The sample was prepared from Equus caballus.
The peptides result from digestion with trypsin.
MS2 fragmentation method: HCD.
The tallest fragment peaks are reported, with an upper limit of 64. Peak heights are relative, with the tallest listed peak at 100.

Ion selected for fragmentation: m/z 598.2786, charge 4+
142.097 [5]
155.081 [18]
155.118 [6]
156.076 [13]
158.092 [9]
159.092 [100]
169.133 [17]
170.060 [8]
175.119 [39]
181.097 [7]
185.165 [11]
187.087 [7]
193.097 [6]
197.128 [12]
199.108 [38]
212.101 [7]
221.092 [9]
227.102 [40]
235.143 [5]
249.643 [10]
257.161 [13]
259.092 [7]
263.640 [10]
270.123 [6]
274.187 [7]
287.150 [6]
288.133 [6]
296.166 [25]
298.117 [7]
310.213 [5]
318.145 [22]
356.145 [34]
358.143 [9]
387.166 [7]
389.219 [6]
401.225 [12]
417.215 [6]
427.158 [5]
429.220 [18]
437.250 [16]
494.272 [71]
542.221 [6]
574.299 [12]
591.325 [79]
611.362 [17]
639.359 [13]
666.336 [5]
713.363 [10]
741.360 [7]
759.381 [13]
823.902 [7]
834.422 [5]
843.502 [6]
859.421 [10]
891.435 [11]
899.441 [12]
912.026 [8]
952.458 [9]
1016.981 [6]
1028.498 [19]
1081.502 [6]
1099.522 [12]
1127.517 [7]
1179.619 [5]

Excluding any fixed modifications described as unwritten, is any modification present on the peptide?
Negative.

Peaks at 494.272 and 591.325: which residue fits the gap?
The two peaks differ by 97.053; this matches proline (P), residue mass 97.053.

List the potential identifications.
1. MPEEWAEWFRHGGWPGYVR | secure

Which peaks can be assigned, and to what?
  155.08 internal PG
  158.09 y1-17
  159.09 imm W
  175.12 y1
  193.10 internal GY-28
  199.11 internal PE-28
  221.09 internal GY
  227.10 internal PE
  257.16 y2-17
  259.09 internal EE
  274.19 y2
  296.17 y5^2
  318.15 internal PGY
  356.15 internal PEE
  358.14 b3
  387.17 internal EWA
  417.22 internal PGYV
  437.25 y3
  494.27 y4
  542.22 internal PEEW
  574.30 y5-17
  591.33 y5
  666.34 y11^2
  759.38 y12^2
  823.90 y13^2
  834.42 y7
  859.42 y14^2
  952.46 y15^2
  1016.98 y16^2
  1028.50 y9
  1081.50 y17^2

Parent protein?
Heat shock protein beta-1 (HSPB1, A0A3Q2GTN6), residues 39 to 57.